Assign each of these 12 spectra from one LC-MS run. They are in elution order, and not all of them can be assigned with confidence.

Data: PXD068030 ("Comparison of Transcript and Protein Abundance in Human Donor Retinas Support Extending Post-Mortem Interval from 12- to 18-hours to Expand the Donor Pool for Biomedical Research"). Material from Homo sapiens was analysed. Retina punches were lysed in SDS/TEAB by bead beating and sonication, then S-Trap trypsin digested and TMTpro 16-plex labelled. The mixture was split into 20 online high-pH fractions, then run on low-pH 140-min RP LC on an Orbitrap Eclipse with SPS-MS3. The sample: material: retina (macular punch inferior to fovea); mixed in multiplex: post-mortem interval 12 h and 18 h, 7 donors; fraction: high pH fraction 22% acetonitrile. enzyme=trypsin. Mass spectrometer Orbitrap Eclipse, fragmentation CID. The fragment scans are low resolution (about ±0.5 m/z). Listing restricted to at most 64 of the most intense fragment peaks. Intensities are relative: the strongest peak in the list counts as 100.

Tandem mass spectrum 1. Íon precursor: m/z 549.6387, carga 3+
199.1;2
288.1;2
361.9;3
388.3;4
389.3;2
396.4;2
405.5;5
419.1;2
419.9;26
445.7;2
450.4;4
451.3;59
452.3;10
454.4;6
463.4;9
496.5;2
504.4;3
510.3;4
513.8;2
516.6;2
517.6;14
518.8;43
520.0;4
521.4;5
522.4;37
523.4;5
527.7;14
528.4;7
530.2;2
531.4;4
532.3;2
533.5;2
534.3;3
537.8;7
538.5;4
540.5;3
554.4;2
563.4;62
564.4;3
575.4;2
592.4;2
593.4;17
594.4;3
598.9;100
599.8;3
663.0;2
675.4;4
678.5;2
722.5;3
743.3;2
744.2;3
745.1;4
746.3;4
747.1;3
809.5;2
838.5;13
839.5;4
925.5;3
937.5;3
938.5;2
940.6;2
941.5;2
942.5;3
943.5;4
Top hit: (+304.21)-AQGNYSEAAK(+304.21)
Estimated confidence: very high
Cleavages seen: 6 of 9
Observed mass: 1645.894 Da
Identified fragments:
419.9: b5^2
451.3: y1
452.3: y1 iso1
463.4: b6^2
518.8: b7-H2O^2
522.4: y2
523.4: y2 iso1
527.7: b7^2
563.4: b8^2
593.4: y3
594.4: y3 iso1
598.9: b9^2
675.4: b4
722.5: y4
809.5: y5
838.5: b5
839.5: b5 iso1
925.5: b6

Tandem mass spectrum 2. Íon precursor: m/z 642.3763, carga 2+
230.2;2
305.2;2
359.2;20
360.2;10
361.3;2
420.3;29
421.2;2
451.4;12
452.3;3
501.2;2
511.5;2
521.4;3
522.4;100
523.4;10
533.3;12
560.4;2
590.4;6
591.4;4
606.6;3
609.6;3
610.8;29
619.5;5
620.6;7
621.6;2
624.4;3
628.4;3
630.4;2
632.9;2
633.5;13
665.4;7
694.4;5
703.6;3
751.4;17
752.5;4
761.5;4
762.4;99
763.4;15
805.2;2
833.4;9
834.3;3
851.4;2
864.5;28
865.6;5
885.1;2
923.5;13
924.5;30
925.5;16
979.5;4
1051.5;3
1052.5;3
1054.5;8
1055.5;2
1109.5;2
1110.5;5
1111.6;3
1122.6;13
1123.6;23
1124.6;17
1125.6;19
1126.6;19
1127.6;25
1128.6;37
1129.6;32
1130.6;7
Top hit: (+304.21)-DLGGN(+0.98)AK(+304.21)
Estimated confidence: very high
Cleavages seen: 5 of 6
Observed mass: 1282.738 Da
Identified fragments:
420.3: b1
421.2: b1 iso1
451.4: y1
452.3: y1 iso1
522.4: y2
523.4: y2 iso1
533.3: b2
590.4: b3
633.5: precursor-H2O^2
694.4: y4
751.4: y5
752.5: y5 iso1
762.4: b5
763.4: b5 iso1
833.4: b6
834.3: b6 iso1
864.5: y6
865.6: y6 iso1

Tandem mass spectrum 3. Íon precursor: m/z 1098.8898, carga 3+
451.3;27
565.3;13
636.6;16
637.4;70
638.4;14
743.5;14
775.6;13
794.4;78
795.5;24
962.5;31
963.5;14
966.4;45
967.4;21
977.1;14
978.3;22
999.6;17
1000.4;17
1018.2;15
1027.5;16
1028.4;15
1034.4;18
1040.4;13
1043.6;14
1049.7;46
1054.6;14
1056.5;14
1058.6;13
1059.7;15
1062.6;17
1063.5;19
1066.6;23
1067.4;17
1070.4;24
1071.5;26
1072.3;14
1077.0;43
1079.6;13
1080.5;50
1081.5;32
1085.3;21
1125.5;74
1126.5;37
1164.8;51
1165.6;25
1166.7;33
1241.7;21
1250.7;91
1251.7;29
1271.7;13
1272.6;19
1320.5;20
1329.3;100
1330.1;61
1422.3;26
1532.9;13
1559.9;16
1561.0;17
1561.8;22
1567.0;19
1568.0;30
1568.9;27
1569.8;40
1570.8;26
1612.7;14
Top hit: (+304.21)-FNIDGN(+0.98)NERPSPPPNVDYPLDGEK(+304.21) as its M+1 isotope
Estimated confidence: high
Other possibilities: (+304.21)-FNIDGNNERPSPPPN(+0.98)VDYPLDGEK(+304.21) as its M+1 isotope [very low]
Cleavages seen: 11 of 23
Observed mass: 3293.648 Da (M+1 peak)
Identified fragments (first sequence):
451.3: y1
637.4: y3
638.4: y3 iso1
775.6: b11^2
794.4: b4
795.5: b4 iso1
962.5: y6
963.5: y6 iso1
966.4: b6
967.4: b6 iso1
978.3: b15^2
1027.5: b16^2
1063.5: b7-NH3
1080.5: b7
1081.5: b7 iso1
1085.3: b17^2
1125.5: y7
1126.5: y7 iso1
1164.8: y18^2
1166.7: b18^2
1241.7: y20-H2O^2
1250.7: y20^2
1271.7: b20^2
1329.3: b21^2
1422.3: b23^2

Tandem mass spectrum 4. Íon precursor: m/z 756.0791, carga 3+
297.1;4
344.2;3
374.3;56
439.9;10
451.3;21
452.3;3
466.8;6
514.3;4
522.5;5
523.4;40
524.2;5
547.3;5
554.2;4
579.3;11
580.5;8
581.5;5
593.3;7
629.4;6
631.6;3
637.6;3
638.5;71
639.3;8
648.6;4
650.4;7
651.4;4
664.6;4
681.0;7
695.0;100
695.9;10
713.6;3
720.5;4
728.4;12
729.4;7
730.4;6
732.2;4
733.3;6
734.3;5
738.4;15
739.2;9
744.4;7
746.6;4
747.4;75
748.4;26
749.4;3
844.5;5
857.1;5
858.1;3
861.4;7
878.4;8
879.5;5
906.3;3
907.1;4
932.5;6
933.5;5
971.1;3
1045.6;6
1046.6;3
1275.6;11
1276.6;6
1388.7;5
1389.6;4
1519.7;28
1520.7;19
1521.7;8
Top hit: (+304.21)-LEQ(+0.98)GQAIDDLMPAQK(+304.21)
Estimated confidence: low
Other possibilities: (+304.21)-LEQGQ(+0.98)AIDDLMPAQK(+304.21) [very low]
The fragments leave the site open.
Observed mass: 2265.215 Da
Identified fragments (first sequence):
374.3: y4^2
439.9: y5^2
451.3: y1
452.3: y1 iso1
514.3: b7-H2O^2
523.4: b7^2
547.3: b2
579.3: y2
629.4: b9-H2O^2
638.5: b9^2
650.4: y3
651.4: y3 iso1
695.0: b10^2
733.3: b4
747.4: y4
748.4: y4 iso1
861.4: b5
878.4: y5
879.5: y5 iso1
932.5: b6
1045.6: b7
1046.6: b7 iso1
1275.6: b9
1276.6: b9 iso1
1388.7: b10
1389.6: b10 iso1
1519.7: b11
1520.7: b11 iso1

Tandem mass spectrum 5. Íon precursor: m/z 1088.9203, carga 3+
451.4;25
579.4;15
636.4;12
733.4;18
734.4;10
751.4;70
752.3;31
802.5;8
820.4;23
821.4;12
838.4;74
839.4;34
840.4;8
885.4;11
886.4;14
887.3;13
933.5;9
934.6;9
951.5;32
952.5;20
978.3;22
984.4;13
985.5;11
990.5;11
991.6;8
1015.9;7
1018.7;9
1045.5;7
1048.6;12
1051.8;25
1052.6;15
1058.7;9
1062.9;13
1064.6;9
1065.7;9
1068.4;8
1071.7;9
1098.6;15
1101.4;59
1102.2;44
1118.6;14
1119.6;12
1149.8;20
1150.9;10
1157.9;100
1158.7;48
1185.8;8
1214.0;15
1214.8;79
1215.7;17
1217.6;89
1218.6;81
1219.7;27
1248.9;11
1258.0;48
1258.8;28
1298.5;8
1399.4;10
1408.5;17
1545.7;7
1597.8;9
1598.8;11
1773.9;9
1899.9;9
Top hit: (+304.21)-AQQETQQVPTEEVSLEVLLSN(+0.98)GQK(+304.21)
Estimated confidence: high
Cleavages seen: 11 of 23
Observed mass: 3263.739 Da
Identified fragments:
451.4: y1
579.4: y2
636.4: y3
733.4: y4-H2O or a4
751.4: y4
752.3: y4 iso1
820.4: y5-H2O
838.4: y5
839.4: y5 iso1
933.5: y6-H2O
951.5: y6
952.5: y6 iso1
978.3: b15-H2O^2
990.5: b6
991.6: b6 iso1
1051.8: b16^2
1064.6: y7
1101.4: b17^2
1118.6: b7
1119.6: b7 iso1
1157.9: b18^2
1214.0: b19^2
1217.6: b8
1218.6: b8 iso1
1248.9: b20-H2O^2
1258.0: b20^2

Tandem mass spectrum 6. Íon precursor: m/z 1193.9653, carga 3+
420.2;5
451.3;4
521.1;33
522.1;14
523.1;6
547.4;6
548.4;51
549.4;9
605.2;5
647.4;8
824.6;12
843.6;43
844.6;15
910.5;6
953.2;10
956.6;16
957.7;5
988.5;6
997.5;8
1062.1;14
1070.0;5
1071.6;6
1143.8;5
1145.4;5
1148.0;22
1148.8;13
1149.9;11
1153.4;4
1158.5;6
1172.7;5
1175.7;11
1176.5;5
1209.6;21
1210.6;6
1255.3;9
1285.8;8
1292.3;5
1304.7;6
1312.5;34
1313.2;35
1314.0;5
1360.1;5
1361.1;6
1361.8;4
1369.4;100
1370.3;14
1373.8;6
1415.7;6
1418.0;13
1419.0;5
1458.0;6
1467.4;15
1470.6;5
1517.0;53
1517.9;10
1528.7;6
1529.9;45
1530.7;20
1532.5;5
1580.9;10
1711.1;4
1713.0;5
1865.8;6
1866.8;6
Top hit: (+304.21)-N(+0.98)GAAGPHSPDPLLDEQAFGDLTDLPVVPK(+304.21)
Estimated confidence: high
Cleavages seen: 17 of 28
Observed mass: 3578.874 Da
Identified fragments:
420.2: b1
451.3: y1
548.4: y2
549.4: y2 iso1
605.2: b10^2
647.4: y3
824.6: b14^2
843.6: y5
844.6: y5 iso1
910.5: b7
953.2: b16^2
956.6: y6
957.7: y6 iso1
988.5: b17^2
997.5: b8
1062.1: b18^2
1071.6: y7
1148.0: b20^2
1172.7: y8
1209.6: b10
1210.6: b10 iso1
1255.3: b22^2
1285.8: y9
1292.3: y21^2
1312.5: b23^2
1369.4: b24^2
1418.0: b25^2
1458.0: y11
1467.4: b26^2
1517.0: y26^2 or b27^2
1580.9: y28^2

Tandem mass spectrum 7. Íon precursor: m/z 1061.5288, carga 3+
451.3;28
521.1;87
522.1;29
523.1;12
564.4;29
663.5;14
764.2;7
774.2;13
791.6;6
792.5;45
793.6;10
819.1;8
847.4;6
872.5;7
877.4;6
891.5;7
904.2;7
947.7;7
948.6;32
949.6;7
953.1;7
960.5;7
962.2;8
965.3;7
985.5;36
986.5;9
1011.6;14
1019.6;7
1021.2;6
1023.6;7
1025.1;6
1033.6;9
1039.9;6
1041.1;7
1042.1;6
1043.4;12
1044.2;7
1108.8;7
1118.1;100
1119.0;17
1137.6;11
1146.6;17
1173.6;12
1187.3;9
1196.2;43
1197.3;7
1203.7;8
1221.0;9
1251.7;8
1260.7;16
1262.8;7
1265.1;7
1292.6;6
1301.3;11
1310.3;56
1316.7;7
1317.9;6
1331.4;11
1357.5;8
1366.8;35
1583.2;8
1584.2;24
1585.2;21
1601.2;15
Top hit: (+304.21)-SFDSMISTN(+0.98)C(+57.02)TEELENAGVEVLK(+304.21)
Estimated confidence: moderate
Other possibilities: (+304.21)-SFDSMISTNC(+57.02)TEELEN(+0.98)AGVEVLK(+304.21) [very low]
The fragments leave the site open.
Observed mass: 3181.565 Da
Identified fragments (first sequence):
451.3: y1
564.4: y2
663.5: y3
792.5: y4
793.6: y4 iso1
872.5: b5
891.5: y5
948.6: y6
949.6: y6 iso1
985.5: b6
986.5: b6 iso1
1019.6: y7
1118.1: b17^2
1137.6: b18-H2O^2
1146.6: b18^2
1173.6: b8
1187.3: b19-H2O^2
1196.2: b19^2
1251.7: b20-H2O^2
1260.7: b20^2 or a9
1262.8: y9
1265.1: y20^2
1301.3: b21-H2O^2
1310.3: b21^2
1366.8: b22^2

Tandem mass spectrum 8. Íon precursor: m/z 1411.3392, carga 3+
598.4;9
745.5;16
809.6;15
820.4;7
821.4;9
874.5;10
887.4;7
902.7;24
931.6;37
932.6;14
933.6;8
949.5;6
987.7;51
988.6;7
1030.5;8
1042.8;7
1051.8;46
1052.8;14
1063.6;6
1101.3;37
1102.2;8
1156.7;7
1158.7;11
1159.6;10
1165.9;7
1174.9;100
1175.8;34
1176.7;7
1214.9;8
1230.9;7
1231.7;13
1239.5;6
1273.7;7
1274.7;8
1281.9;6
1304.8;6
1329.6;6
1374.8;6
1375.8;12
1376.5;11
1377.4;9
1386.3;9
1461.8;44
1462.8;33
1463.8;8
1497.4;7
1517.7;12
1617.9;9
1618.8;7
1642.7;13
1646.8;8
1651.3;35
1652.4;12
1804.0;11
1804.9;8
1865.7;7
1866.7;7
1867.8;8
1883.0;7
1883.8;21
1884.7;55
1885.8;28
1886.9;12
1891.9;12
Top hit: (+304.21)-TDADSESDNSDNN(+0.98)TIFVQGLGEGVSTDQVGEFFK(+304.21)
Estimated confidence: very low
Other possibilities: (+304.21)-TDADSESDNSDN(+0.98)NTIFVQGLGEGVSTDQVGEFFK(+304.21) [very low]; (+304.21)-TDADSESDNSDNNTIFVQ(+0.98)GLGEGVSTDQVGEFFK(+304.21) [very low]; (+304.21)-TDADSESDNSDNNTIFVQGLGEGVSTDQ(+0.98)VGEFFK(+304.21) [very low]
The fragments leave the site open.
Observed mass: 4230.996 Da
Identified fragments (first sequence):
598.4: y2
745.5: y3
809.6: y12^2
874.5: y4
902.7: y14^2
931.6: y5
932.6: y5 iso1
987.7: y16^2
1030.5: y6
1051.8: y17^2
1101.3: y18^2
1158.7: y7 or b19^2
1165.9: y19-H2O^2
1174.9: y19^2
1214.9: b20^2
1239.5: b9
1273.7: y8
1281.9: y21^2
1374.8: y9
1386.3: b24^2
1461.8: y10
1462.8: y10 iso1
1497.4: y25^2
1617.9: y12
1618.8: y12 iso1
1642.7: a13 or b29-H2O^2
1651.3: b29^2
1804.0: y14
1804.9: y14 iso1
1884.7: b15
1885.8: b15 iso1

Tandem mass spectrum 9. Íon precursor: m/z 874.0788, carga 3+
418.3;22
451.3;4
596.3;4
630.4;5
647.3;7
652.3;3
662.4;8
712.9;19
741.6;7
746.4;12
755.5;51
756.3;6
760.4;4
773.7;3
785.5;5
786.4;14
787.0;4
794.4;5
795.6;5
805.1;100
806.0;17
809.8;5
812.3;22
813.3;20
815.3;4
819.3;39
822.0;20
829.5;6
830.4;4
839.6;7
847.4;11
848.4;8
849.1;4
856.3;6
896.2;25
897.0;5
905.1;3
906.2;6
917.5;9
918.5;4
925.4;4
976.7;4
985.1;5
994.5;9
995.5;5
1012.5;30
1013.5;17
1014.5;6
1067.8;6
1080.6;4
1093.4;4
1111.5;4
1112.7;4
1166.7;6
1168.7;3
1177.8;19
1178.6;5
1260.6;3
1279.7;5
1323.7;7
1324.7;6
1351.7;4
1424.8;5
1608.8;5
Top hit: (+304.21)-IPDTGEYQDWVSIC(+57.02)QQETF
Estimated confidence: very high
Cleavages seen: 11 of 18
Observed mass: 2619.215 Da
Identified fragments:
418.3: b1
630.4: b3
652.3: y5
662.4: b9^2
746.4: b10-H2O^2
755.5: b10^2
794.4: y6-H2O
805.1: b11^2
812.3: y6
839.6: b12-H2O^2
896.2: b13-H2O^2
905.1: b13^2
917.5: b6
918.5: b6 iso1
925.4: y7
985.1: b14^2
994.5: y8-H2O
1012.5: y8
1013.5: y8 iso1
1080.6: b7
1111.5: y9
1168.7: b17-H2O^2
1177.8: b17^2
1323.7: b9
1324.7: b9 iso1
1608.8: b11

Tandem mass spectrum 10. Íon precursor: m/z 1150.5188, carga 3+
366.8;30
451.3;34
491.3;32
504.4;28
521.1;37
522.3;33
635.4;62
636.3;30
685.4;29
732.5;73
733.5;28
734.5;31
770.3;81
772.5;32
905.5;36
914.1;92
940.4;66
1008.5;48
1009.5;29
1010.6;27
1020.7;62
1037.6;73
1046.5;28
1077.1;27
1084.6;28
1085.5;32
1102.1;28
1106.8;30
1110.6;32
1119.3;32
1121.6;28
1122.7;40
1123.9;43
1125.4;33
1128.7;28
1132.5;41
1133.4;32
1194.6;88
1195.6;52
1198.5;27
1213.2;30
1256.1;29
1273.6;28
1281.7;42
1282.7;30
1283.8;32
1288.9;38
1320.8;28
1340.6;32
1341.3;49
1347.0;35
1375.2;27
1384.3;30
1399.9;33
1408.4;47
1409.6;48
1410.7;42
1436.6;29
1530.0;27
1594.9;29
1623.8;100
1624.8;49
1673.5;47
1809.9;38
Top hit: (+304.21)-WC(+47.98)QGINNLQDVWETSEGEC(+57.02)NVMLESR
Estimated confidence: high
Cleavages seen: 16 of 25
Observed mass: 3448.535 Da
Identified fragments:
491.3: b1
504.4: y4
635.4: y5
636.3: y5 iso1
734.5: y6
770.3: b3
914.1: y15^2
940.4: b5
1008.5: y8
1009.5: y8 iso1
1020.7: b14^2
1128.7: b16^2
1194.6: y10
1195.6: y10 iso1
1198.5: y20^2
1281.7: b8
1282.7: b8 iso1
1340.6: y23^2
1408.4: b21^2
1409.6: b9
1530.0: b23^2
1594.9: b24^2
1623.8: b11
1624.8: b11 iso1
1809.9: b12

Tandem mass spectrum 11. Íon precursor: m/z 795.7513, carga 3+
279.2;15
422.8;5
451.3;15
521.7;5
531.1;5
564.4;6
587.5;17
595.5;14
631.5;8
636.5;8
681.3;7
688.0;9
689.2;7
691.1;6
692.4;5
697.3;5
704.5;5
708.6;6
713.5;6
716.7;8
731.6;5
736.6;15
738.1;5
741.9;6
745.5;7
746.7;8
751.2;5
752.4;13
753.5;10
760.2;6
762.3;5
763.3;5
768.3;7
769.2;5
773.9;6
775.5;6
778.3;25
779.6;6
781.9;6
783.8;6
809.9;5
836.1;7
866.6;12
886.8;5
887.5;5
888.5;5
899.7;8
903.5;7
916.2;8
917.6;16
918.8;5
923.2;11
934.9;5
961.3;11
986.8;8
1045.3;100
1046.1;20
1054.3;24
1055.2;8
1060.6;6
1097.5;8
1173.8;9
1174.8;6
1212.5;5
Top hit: (+304.21)-LVVDLTDIDPDVAYSSVPY
Estimated confidence: high
Cleavages seen: 8 of 18
Observed mass: 2384.232 Da
Identified fragments:
279.2: y2
587.5: b8^2
697.3: y6-H2O
713.5: b4-H2O
731.6: b4
751.2: b11^2
768.3: y7-H2O
836.1: b13^2
917.6: b14^2 or a6
961.3: b15^2
1045.3: b17-H2O^2
1054.3: b17^2
1060.6: b7
1097.5: y10
1173.8: b8
1174.8: b8 iso1
1212.5: y11

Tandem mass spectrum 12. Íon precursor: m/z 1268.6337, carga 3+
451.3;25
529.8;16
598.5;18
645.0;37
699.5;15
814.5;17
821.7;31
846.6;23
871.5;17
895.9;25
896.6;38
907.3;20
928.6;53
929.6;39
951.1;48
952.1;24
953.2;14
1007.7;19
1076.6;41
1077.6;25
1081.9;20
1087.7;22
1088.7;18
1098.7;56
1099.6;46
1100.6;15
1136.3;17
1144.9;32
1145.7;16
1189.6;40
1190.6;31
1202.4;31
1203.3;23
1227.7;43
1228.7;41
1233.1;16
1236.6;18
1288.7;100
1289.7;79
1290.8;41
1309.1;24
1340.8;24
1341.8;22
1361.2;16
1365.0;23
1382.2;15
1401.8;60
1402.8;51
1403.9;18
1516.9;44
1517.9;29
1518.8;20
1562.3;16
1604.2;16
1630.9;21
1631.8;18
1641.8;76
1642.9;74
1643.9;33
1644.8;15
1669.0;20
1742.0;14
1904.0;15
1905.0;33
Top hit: (+304.21)-SPEEVTELVLDNC(+57.02)LC(+57.02)VN(+0.98)GEIEGLNDTFK(+304.21)
Estimated confidence: high
Cleavages seen: 19 of 27
Observed mass: 3802.879 Da
Identified fragments:
451.3: y1
598.5: y2
645.0: b9^2
699.5: y3
814.5: y4
821.7: y12^2
846.6: b5
928.6: y5
929.6: y5 iso1
951.1: y14^2
1007.7: y15^2
1076.6: b7
1077.6: b7 iso1
1087.7: y16^2
1098.7: y7
1099.6: y7 iso1
1144.9: y17^2
1189.6: b8
1190.6: b8 iso1
1202.4: y18^2
1227.7: y8
1228.7: y8 iso1
1288.7: b9
1289.7: b9 iso1
1340.8: y9
1341.8: y9 iso1
1365.0: y21^2
1382.2: b22^2
1401.8: b10
1402.8: b10 iso1
1516.9: b11
1517.9: b11 iso1
1604.2: b26^2
1630.9: b12
1631.8: b12 iso1
1641.8: y12
1642.9: y12 iso1
1904.0: b14